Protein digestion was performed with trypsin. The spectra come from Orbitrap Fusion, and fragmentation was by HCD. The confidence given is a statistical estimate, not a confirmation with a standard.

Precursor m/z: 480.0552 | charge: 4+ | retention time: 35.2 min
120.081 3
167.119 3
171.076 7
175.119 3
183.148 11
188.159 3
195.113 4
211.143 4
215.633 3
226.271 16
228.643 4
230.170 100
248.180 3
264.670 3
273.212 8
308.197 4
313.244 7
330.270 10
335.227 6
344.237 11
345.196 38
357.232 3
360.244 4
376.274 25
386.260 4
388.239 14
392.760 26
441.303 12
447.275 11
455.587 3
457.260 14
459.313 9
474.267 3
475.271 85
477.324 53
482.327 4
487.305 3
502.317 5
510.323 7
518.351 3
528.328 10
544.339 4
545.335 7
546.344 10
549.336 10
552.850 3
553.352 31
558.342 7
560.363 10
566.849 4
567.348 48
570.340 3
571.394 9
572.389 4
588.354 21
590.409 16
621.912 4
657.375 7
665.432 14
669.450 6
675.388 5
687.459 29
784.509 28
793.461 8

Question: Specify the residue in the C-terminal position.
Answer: K, lysine.

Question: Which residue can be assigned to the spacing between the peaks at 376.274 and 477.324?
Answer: The residue mass of threonine (T) is 101.048, which matches the gap of 101.050.

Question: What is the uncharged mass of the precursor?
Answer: 1916.192 Da, i.e. (m/z − 1.00728) × 4.

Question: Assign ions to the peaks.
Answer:
y1+ +K[TMT6plex]	376.274
y2+ +T	477.324
y3+ +L	590.409
y4+ +P	687.459
y4++	344.237
y5+ +P	784.509
y5++	392.760
y6++ +K[TMT6plex]	571.394
y7++ +T	621.912
y8++ +S	665.432
y11+++ +TSI	544.339
b2+ +[TMT6plex]-GT	388.239
b3+ +S	475.271
b4+ +I	588.354
b5+ +S	675.388
b7++ +TK[TMT6plex]	567.348
y2-H2O+	459.313
y3-H2O+	572.389
y4-H2O+	669.450
y4-H2O++	335.227
b3-H2O+	457.260
b4-H2O+	570.340
b5-H2O+	657.375
b7-H2O++	558.342
a2+	360.244
a3+	447.275
a4+	560.363
internal PP-CO	167.119
internal PL-CO	183.148
internal PP	195.113
internal PL	211.143
internal PPL	308.197
internal STK[TMT6plex]	546.344
cleaved tag	230.170

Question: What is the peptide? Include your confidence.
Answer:
* [TMT6plex]-GTSISTK[TMT6plex]PPLTK[TMT6plex] (firm, 99%)

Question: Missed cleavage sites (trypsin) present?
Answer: None present.

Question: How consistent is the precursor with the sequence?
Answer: Compared with the calculated m/z (480.0552), the error amounts to +0.1 ppm.